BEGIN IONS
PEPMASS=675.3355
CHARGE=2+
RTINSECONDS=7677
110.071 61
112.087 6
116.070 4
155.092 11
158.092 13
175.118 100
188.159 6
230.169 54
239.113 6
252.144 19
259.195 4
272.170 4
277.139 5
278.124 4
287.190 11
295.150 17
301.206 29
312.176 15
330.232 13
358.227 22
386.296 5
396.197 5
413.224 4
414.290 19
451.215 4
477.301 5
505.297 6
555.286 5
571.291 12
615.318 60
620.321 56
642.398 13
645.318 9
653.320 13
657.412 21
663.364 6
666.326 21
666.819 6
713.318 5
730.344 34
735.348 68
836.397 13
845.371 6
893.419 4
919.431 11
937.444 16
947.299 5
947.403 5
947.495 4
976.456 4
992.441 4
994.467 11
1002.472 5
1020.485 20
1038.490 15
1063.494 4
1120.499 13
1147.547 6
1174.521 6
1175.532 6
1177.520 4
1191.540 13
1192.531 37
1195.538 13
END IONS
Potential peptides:
  [+229.1629]-GAFDDTTTHR (0.99)
Mods: a TMT 6/10/11-plex tag on the N-terminus
Calculated mass: 1348.6574 Da
Precursor mass error: -0.7 ppm
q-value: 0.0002
Protein's organism: Chlamydomonas reinhardtii
Precursor neutral mass: 1348.656 Da
Residues the ladder does not order: none
Peak annotations:
  175.118 y1
  735.348 b5
  110.071 imm(H)
  615.318 y5
  620.321 b4
  230.169 intact tag
  730.344 y6
  358.227 b2
  666.326 precursor-H2O++
  1020.485 b8-H2O
  295.150 y2-NH3
  937.444 b7
  1038.490 b8
  312.176 y2
  330.232 a2
  836.397 b6
  158.092 y1-NH3
  287.190 b1
  919.431 b7-H2O
  845.371 y7
  666.819 precursor-NH3++
  505.297 b3
  239.113 int. TH
  112.087 imm(R-NH3)
  713.318 y6-NH3
  477.301 a3
  396.197 y3-NH3
  413.224 y3
  992.441 y8
  259.195 a1

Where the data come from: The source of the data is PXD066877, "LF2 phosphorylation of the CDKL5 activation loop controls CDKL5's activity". The origin of the sample is Chlamydomonas reinhardtii. Sample details: method: TMT 6-plex, Q Exactive Plus. Protein digestion was performed with trypsin. Fragmentation: HCD.